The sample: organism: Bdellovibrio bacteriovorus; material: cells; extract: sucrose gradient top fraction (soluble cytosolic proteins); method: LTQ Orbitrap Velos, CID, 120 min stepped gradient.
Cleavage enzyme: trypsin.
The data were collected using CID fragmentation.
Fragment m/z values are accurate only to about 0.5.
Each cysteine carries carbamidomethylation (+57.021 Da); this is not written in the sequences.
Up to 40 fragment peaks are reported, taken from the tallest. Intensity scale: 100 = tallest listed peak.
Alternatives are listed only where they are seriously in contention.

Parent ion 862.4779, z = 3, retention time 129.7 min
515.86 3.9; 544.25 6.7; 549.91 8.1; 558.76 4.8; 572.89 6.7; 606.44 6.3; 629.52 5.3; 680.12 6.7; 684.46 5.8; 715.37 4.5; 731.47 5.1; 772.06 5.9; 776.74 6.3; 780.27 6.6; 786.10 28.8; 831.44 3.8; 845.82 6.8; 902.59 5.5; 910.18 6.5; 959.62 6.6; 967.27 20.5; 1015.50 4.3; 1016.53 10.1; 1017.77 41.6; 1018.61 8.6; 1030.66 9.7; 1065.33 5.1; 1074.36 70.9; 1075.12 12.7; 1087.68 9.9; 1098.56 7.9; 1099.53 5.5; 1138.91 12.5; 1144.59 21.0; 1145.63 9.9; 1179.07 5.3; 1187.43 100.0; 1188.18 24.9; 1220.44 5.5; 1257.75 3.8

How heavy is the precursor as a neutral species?
2584.412 Da, where the mass equals 3 times (m/z − 1.00728).

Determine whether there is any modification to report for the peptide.
No, nothing to report.

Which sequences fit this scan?
#1 VLPELTNEFLATLGGPSDLETLKK (confident)

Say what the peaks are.
- y6, 731.47
- y9, 1030.66
- y9(2+), 515.86
- y10, 1087.68
- y11, 1144.59
- y11(2+), 572.89
- y12, 1257.75
- y12(2+), 629.52
- y13(2+), 680.12
- y14(2+), 715.37
- y15(2+), 772.06
- y16(2+), 845.82
- y17(2+), 910.18
- y18(2+), 967.27
- y19(2+), 1017.77
- y20(2+), 1074.36
- y21(2+), 1138.91
- y22(2+), 1187.43
- b23(2+), 1220.44
- y11 M+1, 1145.63

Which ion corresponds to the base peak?
For m/z 1187.43, the assignment is y22(2+): the last 22 residues (PELTNEFLATLGGPSDLETLKK), charge 2+.

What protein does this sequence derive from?
Trigger factor (tig, Q6MH01, Bdellovibrio bacteriovorus), residues 246 to 269.

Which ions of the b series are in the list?
b23.